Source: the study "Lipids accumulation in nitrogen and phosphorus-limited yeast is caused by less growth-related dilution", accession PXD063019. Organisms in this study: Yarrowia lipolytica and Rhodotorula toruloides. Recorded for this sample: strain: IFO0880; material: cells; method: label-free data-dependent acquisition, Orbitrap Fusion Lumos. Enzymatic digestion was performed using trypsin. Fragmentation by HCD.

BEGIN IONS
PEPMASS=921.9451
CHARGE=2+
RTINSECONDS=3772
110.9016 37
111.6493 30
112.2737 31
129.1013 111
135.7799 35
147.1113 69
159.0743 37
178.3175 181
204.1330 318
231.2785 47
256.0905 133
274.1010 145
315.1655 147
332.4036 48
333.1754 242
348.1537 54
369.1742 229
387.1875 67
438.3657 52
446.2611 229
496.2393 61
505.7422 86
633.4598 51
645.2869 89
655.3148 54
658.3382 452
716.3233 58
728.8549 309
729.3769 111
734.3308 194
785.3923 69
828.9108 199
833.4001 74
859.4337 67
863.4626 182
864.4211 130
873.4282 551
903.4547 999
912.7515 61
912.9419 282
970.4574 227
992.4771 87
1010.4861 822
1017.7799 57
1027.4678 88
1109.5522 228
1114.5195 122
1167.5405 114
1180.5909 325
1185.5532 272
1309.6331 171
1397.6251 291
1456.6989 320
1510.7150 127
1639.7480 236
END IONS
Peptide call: DASIFEAVHGSAPDIEGK, very strong, 99%
Formula: C80H123N21O29 | Theoretical neutral mass: 1841.8796 Da | Precursor mass error: -2.1 ppm | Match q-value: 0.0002 | Observed mass: 1841.876 Da | Order taken from the database: P13-D14
Peaks accounted for: 129.1013 y1-H2O | 147.1113 y1 | 159.0743 a2 | 204.1330 y2 | 256.0905 b3-H2O | 274.1010 b3 | 315.1655 y3-H2O | 333.1754 y3 | 348.1537 internal FEA | 369.1742 b4-H2O | 387.1875 b4 | 446.2611 y4 | 505.7422 y10^2+ | 645.2869 b6-H2O | 655.3148 y13^2+ | 658.3382 y6 | 716.3233 b7-H2O | 728.8549 y14^2+ | 729.3769 y7 | 734.3308 b7 | 785.3923 y15^2+ | 828.9108 y16^2+ | 833.4001 b8 | 864.4211 y17^2+ | 873.4282 y9 | 912.9419 precursor-H2O^2+ | 970.4574 b9 | 992.4771 y10-H2O | 1010.4861 y10 | 1027.4678 b10 | 1109.5522 y11 | 1114.5195 b11 | 1167.5405 b12-H2O | 1180.5909 y12 | 1185.5532 b12 | 1309.6331 y13 | 1397.6251 b14 | 1456.6989 y14 | 1510.7150 b15 | 1639.7480 b16